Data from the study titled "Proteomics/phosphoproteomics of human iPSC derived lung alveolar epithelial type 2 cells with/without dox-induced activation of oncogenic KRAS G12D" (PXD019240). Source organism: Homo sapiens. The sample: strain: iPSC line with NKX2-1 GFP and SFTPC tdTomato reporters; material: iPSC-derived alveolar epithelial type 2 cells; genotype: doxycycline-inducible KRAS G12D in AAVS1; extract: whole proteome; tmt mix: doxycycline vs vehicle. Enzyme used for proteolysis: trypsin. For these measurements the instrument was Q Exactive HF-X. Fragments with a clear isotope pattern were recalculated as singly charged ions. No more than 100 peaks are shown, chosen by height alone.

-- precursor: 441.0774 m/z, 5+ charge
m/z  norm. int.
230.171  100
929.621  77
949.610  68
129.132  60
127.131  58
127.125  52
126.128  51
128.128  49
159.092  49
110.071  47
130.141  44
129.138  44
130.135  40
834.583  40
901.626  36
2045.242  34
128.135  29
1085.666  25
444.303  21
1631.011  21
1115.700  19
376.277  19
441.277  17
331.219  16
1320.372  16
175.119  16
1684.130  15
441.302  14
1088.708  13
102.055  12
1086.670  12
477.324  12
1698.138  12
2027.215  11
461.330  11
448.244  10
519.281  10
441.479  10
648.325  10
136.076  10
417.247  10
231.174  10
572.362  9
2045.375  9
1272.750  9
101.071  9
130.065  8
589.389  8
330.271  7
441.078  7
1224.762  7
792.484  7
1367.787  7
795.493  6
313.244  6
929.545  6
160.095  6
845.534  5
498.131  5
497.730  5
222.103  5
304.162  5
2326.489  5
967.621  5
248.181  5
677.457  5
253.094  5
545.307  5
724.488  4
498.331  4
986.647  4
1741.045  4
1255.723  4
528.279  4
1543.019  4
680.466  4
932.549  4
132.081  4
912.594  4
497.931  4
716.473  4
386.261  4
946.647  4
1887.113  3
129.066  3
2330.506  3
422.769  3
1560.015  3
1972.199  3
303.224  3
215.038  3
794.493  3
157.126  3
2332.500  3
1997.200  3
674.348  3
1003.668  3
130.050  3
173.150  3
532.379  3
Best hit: (+229.16)-TLQK(+229.16)WHDK(+229.16)TK(+229.16) (confidence 99%)
Monoisotopic mass: 2200.3503 Da; Error: +0.1 ppm; Cleavages seen: 9 of 9; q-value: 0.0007; Source protein: Protein AATF (AATF, Q9NY61); Observed mass: 2200.351 Da; Stretches of unproven order: none
Fragment assignments:
mz,ion
101.071,imm. Q
110.071,imm. H
126.128,reporter
127.125,reporter
127.131,reporter
128.128,reporter
128.135,reporter
129.132,reporter
129.138,reporter
130.135,reporter
130.141,reporter
159.092,imm. W
160.095,imm. W iso1
230.171,intact tag
231.174,intact tag iso1
303.224,a1+
331.219,b1+
376.277,y1+
441.078,parent^5
441.277,parent^5 iso1
441.479,parent^5 iso2
444.303,b2+
477.324,y2+
572.362,b3+
834.583,y3+
901.626,a4+
912.594,b4-NH3+
929.621,b4+
949.610,y4+
1115.700,b5+
1255.723,y6-NH3+
1272.750,y6+
1367.787,b7+
1741.045,y8-NH3+